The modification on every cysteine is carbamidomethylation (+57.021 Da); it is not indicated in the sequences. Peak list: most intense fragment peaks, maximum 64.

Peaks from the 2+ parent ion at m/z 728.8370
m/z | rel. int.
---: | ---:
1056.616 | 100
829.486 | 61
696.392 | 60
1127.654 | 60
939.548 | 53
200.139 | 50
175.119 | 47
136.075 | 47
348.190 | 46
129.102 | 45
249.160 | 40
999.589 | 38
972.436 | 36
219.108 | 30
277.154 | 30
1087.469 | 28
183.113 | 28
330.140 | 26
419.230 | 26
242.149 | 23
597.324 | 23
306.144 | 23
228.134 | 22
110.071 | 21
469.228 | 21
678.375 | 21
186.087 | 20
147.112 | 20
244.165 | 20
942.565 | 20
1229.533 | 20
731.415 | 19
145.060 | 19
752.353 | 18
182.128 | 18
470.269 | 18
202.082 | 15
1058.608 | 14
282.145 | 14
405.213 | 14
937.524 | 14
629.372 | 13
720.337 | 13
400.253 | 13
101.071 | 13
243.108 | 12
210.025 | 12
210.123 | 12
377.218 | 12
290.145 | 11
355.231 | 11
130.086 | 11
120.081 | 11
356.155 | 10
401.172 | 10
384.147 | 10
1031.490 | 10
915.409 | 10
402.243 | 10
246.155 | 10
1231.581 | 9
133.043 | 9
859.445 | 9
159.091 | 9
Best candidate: QVAADGYGYLEDR, 0.99
Modifications: none; Molecular formula: C63H93N17O23; Error: -2.5 ppm; Matched intensity: 25%; Protein: Glutamine synthetase (DPMN_150788, A0A9D4J6N6); Protein positions: 330-342; Observed mass: 1455.659 Da; Residues the ladder does not order: Q1-V2, G8-E11
Interpreted peaks: [(200.14, "a2"), (175.12, "y1"), (136.08, "Imm-Y"), (972.44, "y8"), (1087.47, "y9"), (242.15, "int. VAA"), (228.13, "b2"), (1229.53, "y11"), (752.35, "y6"), (282.15, "b3-NH3"), (720.34, "prec-NH3²⁺"), (101.07, "a1"), (210.12, "b2-H2O"), (290.15, "y2"), (401.17, "y3-H2O"), (915.41, "y7")]

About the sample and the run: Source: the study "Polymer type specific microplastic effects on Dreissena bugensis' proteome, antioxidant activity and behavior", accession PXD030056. The material is from Dreissena rostriformis bugensis. The protein sample was treated with trypsin for digestion. Data acquired on Q Exactive HF-X.